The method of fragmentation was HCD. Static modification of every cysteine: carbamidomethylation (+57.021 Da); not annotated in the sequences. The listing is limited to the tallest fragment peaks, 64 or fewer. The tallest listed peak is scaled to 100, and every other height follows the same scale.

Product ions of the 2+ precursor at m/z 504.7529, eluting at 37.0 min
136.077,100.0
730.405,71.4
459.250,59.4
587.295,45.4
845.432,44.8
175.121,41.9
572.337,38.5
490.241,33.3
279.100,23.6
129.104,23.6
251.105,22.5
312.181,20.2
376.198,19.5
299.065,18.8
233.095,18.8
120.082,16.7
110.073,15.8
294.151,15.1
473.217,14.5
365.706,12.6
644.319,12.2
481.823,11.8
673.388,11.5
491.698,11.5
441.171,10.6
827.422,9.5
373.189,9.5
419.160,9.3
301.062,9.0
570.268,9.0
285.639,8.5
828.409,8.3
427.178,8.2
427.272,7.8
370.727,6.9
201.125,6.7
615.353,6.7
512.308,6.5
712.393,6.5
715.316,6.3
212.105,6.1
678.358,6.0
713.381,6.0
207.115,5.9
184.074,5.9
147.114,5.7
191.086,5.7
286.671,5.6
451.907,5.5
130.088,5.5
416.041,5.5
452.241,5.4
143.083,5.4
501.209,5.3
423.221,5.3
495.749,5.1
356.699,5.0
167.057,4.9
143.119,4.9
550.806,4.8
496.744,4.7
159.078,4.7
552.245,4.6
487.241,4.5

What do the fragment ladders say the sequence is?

The 2+ precursor at m/z 504.7529 corresponds to a neutral mass of 1007.491 Da.

y-ion series, C-terminus onward, starting at 19.018 (water plus a proton):
y1 175.121: +156.103 = R
y2 312.181: +137.060 = H
y3 459.250: +147.069 = F
y4 572.337: +113.087 = L/I
y5 673.388: +101.051 = T
y6 730.405: +57.017 = G
y7 845.432: +115.027 = D
MH+ minus the last y ion: 163.07 = Y

Answer: the peptide is YDGTIFHR, with calculated mass 1007.482 Da. These steps cannot tell L from I.

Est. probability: 99%
Peak assignments:
ion	m/z
imm H	110.073
imm F	120.082
imm Y	136.077
GT internal	159.078
y1	175.121
a2	251.105
b2	279.100
y4 2+	286.671
y2	312.181
y6-H2O 2+	356.699
y6 2+	365.706
b4-H2O	419.160
y7 2+	423.221
y3	459.250
prec-H2O 2+	495.749
y4	572.337
y5	673.388
y6-H2O	712.393
y6-NH3	713.381
y6	730.405
y7-H2O	827.422
y7-NH3	828.409
y7	845.432